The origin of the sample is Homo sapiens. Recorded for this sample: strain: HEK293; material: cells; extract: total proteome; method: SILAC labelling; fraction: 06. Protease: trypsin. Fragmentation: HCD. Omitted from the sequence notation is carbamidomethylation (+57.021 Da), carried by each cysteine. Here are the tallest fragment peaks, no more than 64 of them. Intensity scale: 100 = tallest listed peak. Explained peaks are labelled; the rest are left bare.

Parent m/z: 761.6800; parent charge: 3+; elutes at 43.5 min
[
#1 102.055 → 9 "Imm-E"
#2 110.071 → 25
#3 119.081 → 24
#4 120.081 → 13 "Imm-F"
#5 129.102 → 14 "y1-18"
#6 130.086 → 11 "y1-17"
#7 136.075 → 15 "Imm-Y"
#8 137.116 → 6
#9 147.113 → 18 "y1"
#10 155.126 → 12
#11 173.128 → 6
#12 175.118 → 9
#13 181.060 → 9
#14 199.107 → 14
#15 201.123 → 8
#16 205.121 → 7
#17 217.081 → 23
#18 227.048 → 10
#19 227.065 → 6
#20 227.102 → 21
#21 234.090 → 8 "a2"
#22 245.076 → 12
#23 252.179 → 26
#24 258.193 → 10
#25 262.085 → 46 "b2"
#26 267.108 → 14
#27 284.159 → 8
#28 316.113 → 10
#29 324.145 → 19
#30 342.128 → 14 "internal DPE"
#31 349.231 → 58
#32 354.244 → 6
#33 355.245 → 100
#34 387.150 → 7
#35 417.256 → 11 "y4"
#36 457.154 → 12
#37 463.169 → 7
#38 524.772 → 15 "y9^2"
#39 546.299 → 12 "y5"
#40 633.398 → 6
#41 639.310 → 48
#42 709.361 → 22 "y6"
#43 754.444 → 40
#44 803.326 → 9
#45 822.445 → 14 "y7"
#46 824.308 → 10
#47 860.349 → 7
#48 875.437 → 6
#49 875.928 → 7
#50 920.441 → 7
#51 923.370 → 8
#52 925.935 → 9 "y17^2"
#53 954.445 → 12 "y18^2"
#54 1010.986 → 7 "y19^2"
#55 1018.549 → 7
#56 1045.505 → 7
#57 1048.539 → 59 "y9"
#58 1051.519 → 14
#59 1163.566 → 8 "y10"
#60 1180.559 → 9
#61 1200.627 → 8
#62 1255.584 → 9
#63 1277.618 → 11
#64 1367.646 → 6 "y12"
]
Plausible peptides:
1. TCIGPSQGNGFDPELYEGGRK with an M+1 precursor (fairly high)
Monoisotopic mass: 2281.0433 Da
Explained intensity: 32%
Protein match: ATP-dependent DNA helicase Q5 (RECQL5, O94762)
Protein's organism: Homo sapiens
Neutral mass: 2282.018 Da (M+1 peak)
Order taken from the database: T1-C2, P5-N9, G10-F11, P13-E14, G18-R20